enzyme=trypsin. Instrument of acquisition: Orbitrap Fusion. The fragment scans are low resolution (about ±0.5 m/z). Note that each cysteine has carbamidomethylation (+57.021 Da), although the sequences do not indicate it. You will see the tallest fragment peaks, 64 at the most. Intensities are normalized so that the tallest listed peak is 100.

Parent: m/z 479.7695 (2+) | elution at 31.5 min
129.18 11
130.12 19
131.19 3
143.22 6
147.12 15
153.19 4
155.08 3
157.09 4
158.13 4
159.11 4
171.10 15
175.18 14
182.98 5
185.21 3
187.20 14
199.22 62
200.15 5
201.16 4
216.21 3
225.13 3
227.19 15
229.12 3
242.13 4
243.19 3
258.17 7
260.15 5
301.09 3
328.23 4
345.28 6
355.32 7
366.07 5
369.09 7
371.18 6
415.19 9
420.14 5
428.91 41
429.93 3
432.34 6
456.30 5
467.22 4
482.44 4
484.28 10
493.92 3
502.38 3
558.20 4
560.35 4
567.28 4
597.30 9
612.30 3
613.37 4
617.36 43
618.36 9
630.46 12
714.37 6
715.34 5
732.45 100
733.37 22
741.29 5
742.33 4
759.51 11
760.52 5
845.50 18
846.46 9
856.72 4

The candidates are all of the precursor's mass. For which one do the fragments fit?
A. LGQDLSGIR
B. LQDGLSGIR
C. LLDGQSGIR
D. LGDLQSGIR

C
Matched b and y ions: 6 for A, 6 for B, 9 for C and 7 for D.

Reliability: 0.99
Explained peaks:
- y7, 732.45
- a2, 199.22
- y6, 617.36
- y7 isotope, 733.37
- y8, 845.50
- b2, 227.19
- y1, 175.18
- y6 isotope, 618.36
- b6-NH3, 597.30
- y4-NH3, 415.19
- y8 isotope, 846.46
- y4, 432.34
- y7-H2O, 714.37
- y3, 345.28
- y1-NH3, 158.13
- y3-NH3, 328.23
- y5, 560.35